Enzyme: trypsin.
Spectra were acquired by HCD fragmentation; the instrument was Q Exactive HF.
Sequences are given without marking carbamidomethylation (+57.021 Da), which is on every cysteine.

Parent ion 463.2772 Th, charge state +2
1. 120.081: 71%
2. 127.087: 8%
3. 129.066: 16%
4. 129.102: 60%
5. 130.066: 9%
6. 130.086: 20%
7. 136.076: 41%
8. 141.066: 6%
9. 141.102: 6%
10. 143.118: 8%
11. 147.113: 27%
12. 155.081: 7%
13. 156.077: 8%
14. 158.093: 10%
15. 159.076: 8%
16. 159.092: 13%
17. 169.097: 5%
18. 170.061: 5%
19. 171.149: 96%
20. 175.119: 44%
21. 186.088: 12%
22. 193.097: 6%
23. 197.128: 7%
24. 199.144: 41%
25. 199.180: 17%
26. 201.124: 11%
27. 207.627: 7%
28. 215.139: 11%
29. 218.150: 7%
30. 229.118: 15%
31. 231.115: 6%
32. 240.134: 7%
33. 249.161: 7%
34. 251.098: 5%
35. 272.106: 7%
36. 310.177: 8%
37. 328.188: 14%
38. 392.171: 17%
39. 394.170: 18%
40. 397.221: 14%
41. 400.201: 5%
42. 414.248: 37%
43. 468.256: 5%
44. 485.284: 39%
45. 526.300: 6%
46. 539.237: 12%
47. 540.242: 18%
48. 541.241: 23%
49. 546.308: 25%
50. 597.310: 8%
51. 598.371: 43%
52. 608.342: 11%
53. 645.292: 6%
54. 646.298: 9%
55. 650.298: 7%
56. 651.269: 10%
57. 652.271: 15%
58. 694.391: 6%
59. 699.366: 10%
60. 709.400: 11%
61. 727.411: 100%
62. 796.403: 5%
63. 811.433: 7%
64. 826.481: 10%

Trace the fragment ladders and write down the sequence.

Given a precursor m/z of 463.2772 and a charge of 2+, the neutral mass equals 924.540 Da.

y ladder, starting at 19.018 for water plus a proton, read from the C-terminus:
y1 175.119: +156.101 = R
y ion 414.248: +239.129 = an unresolved gap
y ion 485.284: +71.036 = A
y ion 598.371: +113.087 = L/I
y ion 727.411: +129.040 = E
y ion 826.481: +99.070 = V
End of the y ladder to MH+: 99.07 = V

From the N-terminus, the b series, with one proton (1.007) as its origin:
b2 199.144: +198.137 = possibly V + V
b3 328.188: +129.044 = E

Reading, N- to C-terminus: VVELA[239.129]R (unresolved stretches are given as masses). Each L may be isoleucine.

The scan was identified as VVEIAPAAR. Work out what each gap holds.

- PAA: calculated 239.127, observed 239.129
Calculated mass 924.539 Da; observed 924.540 Da.

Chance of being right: 99%
Identified fragments: {"int AP-CO": 141.102, "y1-NH3": 158.093, "int AP": 169.097, "a2": 171.149, "y1": 175.119, "b2": 199.144, "int VE-CO": 201.124, "y4^2": 207.627, "int VE": 229.118, "int APA": 240.134, "b3-H2O": 310.177, "b3": 328.188, "y4-NH3": 397.221, "y4": 414.248, "y5-NH3": 468.256, "y5": 485.284, "y6": 598.371, "y7-H2O": 709.400, "y7": 727.411, "y8": 826.481}